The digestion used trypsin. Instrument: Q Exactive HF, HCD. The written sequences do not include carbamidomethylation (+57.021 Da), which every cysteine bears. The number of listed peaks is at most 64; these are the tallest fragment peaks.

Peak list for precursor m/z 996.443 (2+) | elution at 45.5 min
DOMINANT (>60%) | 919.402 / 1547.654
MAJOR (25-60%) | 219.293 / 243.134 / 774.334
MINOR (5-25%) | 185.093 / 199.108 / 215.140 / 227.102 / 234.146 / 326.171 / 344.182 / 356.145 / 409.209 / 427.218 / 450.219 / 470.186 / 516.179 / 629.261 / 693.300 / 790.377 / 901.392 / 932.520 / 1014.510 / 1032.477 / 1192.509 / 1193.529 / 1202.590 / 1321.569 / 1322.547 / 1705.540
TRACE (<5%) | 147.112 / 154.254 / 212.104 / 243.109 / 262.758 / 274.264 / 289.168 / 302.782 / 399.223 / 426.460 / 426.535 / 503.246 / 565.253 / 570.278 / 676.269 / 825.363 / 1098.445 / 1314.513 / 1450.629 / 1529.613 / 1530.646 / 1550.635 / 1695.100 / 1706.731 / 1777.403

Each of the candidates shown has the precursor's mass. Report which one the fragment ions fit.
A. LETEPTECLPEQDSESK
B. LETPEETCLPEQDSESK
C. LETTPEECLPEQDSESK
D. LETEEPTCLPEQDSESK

LETTPEECLPEQDSESK, labeled C. Matching the b and y ions to the spectrum gives 12 for A, 11 for B, 14 for C and 10 for D.

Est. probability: 99%
Labelled peaks: {"919.40": "y8", "1547.65": "y13", "243.13": "b2", "774.33": "y13++", "215.14": "a2", "1192.51": "y10", "227.10": "PE internal", "427.22": "b4-H2O", "356.15": "PEE internal", "1032.48": "y9", "326.17": "b3-H2O", "1321.57": "y11", "693.30": "y6", "629.26": "PEECL internal", "344.18": "b3", "450.22": "y4", "234.15": "y2", "199.11": "TP internal", "516.18": "PEEC internal", "470.19": "PEQD internal", "901.39": "y8-H2O", "1529.61": "y13-H2O", "1450.63": "y12", "676.27": "y6-NH3", "1530.65": "y13-NH3", "565.25": "y5", "147.11": "y1"}